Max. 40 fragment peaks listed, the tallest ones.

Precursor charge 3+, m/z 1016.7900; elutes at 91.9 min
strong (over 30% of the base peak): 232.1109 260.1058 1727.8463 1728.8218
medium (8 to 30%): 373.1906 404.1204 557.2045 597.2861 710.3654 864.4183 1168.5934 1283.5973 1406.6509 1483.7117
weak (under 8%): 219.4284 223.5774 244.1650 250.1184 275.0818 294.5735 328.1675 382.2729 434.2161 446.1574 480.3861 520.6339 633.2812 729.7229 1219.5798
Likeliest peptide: C[Carbamidomethyl]VIC[Carbamidomethyl]N[Deamidated]EC[Carbamidomethyl]LDGVPFTVDSENKIYC[Carbamidomethyl]VR
Match confidence: 0.85
Competing matches: something unlisted, probability 0.15
Monoisotopic mass: 3047.3497 Da | Matched intensity: 72% | Bond coverage: 9 of 24 | Source protein: LIM domain-containing protein 1 (LIMD1, Q9UGP4) | Protein positions: 563-587 | Protein's organism: Homo sapiens | Neutral mass: 3047.348 Da | Residues whose order the peaks leave open: C1-V2, C4-V11, P12-F13, T14-V15, S17-K20, C23-R25
Labelled peaks:
- 232.1109: a2
- 260.1058: b2
- 373.1906: b3
- 434.2161: y3
- 597.2861: y4
- 710.3654: y5
- 864.4183: y14^2
- 1168.5934: y9
- 1283.5973: y10
- 1483.7117: y12
- 1727.8463: y14

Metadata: Biological source: Homo sapiens. Peptides were generated by digestion with trypsin. The method of fragmentation was HCD.